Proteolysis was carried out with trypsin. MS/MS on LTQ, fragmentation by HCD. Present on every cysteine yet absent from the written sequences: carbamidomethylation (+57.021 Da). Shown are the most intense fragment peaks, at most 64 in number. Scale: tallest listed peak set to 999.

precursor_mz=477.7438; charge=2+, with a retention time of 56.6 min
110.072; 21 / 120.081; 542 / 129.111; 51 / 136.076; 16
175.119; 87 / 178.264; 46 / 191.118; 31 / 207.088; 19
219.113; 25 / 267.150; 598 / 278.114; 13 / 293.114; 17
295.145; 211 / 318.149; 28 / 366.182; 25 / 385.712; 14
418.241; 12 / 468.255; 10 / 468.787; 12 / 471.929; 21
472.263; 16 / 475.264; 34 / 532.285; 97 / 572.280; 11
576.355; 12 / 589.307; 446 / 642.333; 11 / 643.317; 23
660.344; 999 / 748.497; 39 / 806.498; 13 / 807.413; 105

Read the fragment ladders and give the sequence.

Converting the precursor at m/z 477.7438 (2+) to neutral mass gives 953.473 Da.

y ions, from the C-terminus, starting at water plus a proton (19.018):
y1 175.119: +156.101 = R
y? 418.241: +243.122 = a gap that could be D + K, or R + S
y? 475.264: +57.023 = G
y? 532.285: +57.021 = G
y? 589.307: +57.022 = G
y? 660.344: +71.037 = A
y? 807.413: +147.069 = F
From the last y ion to the whole peptide (MH+): 147.07 = F

b series (read from the N-terminus; start 1.007, a proton):
b2 295.145: +294.138 = tentatively F + F
b3 366.182: +71.037 = A

That gives FFAGGG[243.122 Da]R; these steps do not settle the rest.

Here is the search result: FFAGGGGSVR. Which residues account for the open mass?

243.122: GSV, 243.122 by calculation
Its calculated mass is 953.472 Da, and the precursor gives 953.473.

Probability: 0.99
What each peak is: 175.119 y1 | 418.241 y4 | 475.264 y5 | 532.285 y6 | 589.307 y7 | 660.344 y8 | 807.413 y9 | 295.145 b2 | 366.182 b3 | 572.280 y7-NH3 | 642.333 y8-H2O | 643.317 y8-NH3 | 267.150 a2 | 191.118 internal-FA-CO | 219.113 internal-FA | 120.081 imm(F)